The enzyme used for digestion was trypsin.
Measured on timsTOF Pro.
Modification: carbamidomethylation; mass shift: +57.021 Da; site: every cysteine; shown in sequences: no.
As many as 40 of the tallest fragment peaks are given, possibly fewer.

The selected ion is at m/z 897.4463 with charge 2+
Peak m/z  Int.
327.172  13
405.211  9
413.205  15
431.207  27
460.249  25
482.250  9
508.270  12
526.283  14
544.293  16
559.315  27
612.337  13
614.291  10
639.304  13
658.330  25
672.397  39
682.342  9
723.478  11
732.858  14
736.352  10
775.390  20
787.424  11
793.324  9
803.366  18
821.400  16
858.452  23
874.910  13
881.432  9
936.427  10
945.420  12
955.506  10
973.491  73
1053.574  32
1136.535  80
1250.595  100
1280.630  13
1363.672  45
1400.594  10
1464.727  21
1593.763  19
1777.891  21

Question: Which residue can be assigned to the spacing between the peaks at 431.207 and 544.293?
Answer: The step is 113.086; leucine or isoleucine (L/I) has residue mass 113.084 and matches it.

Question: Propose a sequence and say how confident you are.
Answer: TVETINYDADIVDVAR - 0.99

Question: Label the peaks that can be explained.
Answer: {"b4-18": 413.205, "b4": 431.207, "y4": 460.249, "b5-18": 526.283, "b5": 544.293, "y5": 559.315, "b6": 658.330, "y6": 672.397, "y12^2+": 682.342, "y13^2+": 732.858, "y7": 787.424, "b7": 821.400, "y8": 858.452, "b8": 936.427, "y9": 973.491, "y10": 1136.535, "y11": 1250.595, "y12": 1363.672, "y13": 1464.727, "y14": 1593.763}

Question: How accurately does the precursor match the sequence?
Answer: Compared with the calculated m/z (897.4494), the error amounts to -3.5 ppm.

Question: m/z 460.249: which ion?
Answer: The peak at m/z 460.249 is y4: the last 4 residues (DVAR), charge 1+.

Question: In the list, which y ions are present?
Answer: y4, y5, y6, y7, y8, y9, y10, y11, y12, y13 and y14.